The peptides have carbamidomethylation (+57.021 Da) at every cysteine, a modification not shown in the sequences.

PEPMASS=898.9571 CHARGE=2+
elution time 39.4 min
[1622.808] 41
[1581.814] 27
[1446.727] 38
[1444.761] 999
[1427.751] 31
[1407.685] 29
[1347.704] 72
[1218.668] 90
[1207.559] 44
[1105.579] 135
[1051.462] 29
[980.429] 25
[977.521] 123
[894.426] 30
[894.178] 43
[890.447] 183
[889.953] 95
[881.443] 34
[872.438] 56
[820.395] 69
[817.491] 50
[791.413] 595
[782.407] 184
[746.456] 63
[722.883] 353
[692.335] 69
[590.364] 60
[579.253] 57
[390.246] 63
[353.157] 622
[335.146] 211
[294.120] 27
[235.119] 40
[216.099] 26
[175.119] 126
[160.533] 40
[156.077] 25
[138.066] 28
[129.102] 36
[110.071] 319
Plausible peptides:
* SQHPELQCAGVTVSKR	firm, 99%
Chemical formula: C74H125N25O25S | Theoretical neutral mass: 1795.8999 Da | Intensity explained: 92% | Backbone bonds with an ion: 11 of 15 | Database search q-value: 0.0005
Peak annotations:
* 110.071 = immonium H
* 175.119 = y1
* 216.099 = b2
* 235.119 = internal-HP
* 335.146 = b3-H2O
* 353.157 = b3
* 390.246 = y3
* 579.253 = b5
* 590.364 = y5
* 692.335 = b6
* 722.883 = y13(2+)
* 746.456 = y7
* 782.407 = y14-H2O(2+)
* 791.413 = y14(2+)
* 817.491 = y8
* 820.395 = b7
* 889.953 = precursor-H2O(2+)
* 890.447 = precursor-NH3(2+)
* 977.521 = y9
* 980.429 = b8
* 1051.462 = b9
* 1105.579 = y10
* 1207.559 = b11
* 1218.668 = y11
* 1347.704 = y12
* 1444.761 = y13
* 1581.814 = y14
* 1622.808 = b15

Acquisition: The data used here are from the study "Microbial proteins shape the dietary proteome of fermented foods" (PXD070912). Sample conditions: material: tempeh; extract: SDS lysate, S-Trap tryptic peptides. The enzyme used for digestion was trypsin. Acquired on Orbitrap Exploris 480 with HCD.